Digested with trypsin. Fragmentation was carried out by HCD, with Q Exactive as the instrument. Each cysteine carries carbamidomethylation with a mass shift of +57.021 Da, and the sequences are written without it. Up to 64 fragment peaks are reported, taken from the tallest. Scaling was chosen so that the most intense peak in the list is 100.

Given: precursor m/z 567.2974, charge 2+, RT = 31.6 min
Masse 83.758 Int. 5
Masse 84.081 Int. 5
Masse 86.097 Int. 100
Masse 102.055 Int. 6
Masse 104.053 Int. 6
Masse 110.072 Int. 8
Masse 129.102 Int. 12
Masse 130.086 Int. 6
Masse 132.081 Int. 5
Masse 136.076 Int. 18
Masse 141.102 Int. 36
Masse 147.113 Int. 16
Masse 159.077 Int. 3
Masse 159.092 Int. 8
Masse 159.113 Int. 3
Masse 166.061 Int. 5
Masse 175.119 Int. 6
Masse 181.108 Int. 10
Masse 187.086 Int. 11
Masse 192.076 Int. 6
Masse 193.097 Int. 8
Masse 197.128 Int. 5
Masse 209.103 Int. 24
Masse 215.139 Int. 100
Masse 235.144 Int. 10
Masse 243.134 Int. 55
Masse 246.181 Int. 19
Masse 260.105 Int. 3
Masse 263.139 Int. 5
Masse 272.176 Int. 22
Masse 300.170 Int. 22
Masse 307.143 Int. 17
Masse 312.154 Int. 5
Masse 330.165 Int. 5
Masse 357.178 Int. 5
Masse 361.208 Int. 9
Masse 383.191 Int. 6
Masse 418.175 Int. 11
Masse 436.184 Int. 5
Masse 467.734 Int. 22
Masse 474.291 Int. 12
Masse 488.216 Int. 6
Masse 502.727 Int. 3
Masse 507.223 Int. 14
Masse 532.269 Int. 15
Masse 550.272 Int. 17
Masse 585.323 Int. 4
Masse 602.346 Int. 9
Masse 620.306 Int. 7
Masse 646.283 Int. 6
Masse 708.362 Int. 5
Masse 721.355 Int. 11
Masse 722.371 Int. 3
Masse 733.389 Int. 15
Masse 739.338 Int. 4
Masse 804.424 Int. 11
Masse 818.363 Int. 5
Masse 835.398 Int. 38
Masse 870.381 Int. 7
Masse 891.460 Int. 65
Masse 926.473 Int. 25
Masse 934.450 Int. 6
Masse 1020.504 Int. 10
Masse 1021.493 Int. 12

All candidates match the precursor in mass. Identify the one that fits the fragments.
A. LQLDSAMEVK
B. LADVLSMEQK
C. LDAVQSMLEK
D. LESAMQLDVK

D fits best.

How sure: 99%
Peak assignments: a2+ (215.139), L/I immonium (86.097), y8+ (891.460), b2+ (243.134), y2+ (246.181), y1+ (147.113), y6+ (733.389), y4+ (474.291), y1-H2O+ (129.102), internal-SAMQ (418.175), y7+ (804.424), y9+ (1020.504), y3+ (361.208), y5+ (602.346), E immonium (102.055), M immonium (104.053), internal-MQLD (488.216), y1-NH3+ (130.086), b4-H2O+ (383.191), b3-H2O+ (312.154), K-NH3 immonium (84.081), b3+ (330.165), internal-QLD (357.178), y5-NH3+ (585.323), internal-MQ (260.105), internal-SA (159.077)
Likely also present: LWNTLAECK [z=2] - b2+ (300.170), y2+ (307.143), y3+ (436.184), y4+ (507.223), y5+ (620.306), y6+ (721.355), y7+ (835.398)